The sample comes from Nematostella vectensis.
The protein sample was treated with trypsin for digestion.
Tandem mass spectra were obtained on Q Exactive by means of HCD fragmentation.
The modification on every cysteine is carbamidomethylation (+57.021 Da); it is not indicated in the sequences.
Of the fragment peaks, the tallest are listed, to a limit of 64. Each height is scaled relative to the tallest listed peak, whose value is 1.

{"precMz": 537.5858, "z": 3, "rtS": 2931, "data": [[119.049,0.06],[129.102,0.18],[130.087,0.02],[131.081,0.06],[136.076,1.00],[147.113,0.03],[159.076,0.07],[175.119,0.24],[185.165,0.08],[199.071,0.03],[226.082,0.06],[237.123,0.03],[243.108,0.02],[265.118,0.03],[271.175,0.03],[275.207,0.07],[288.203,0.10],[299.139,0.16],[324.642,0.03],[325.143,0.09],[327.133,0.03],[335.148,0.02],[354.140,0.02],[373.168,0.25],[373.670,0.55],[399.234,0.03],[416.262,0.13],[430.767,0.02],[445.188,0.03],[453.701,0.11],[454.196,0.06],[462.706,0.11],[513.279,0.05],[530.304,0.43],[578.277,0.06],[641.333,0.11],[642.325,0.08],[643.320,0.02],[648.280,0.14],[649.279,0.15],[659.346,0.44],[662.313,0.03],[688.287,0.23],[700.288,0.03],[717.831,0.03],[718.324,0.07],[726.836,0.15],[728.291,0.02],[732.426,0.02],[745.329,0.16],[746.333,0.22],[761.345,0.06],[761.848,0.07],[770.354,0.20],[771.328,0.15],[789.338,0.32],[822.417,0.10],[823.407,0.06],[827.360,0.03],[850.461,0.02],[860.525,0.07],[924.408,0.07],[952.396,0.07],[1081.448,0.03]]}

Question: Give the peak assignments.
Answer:
131.08,a2
136.08,immonium Y
159.08,b2
175.12,y1
237.12,int. TY-CO
243.11,int. NQ
265.12,int. TY
271.18,y2-NH3
288.20,y2
399.23,y3-NH3
416.26,y3
513.28,y4-NH3
530.30,y4
641.33,y5-H2O
642.33,y5-NH3
659.35,y5
662.31,y10²⁺
688.29,b6
717.83,y11-H2O²⁺
718.32,y11-NH3²⁺
726.84,y11²⁺
761.35,y12-H2O²⁺
761.85,y12-NH3²⁺
770.35,y12²⁺
771.33,b7-H2O
789.34,b7
822.42,y6
924.41,a8
952.40,b8
1081.45,b9

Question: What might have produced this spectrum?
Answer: ASEREDTYENQIR (prob. 99%)

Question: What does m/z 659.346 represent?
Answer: It is y5 at m/z 659.346: the last 5 residues (ENQIR), charge 1+.

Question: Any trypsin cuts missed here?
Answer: No cut occurred after R4, so the count is 1.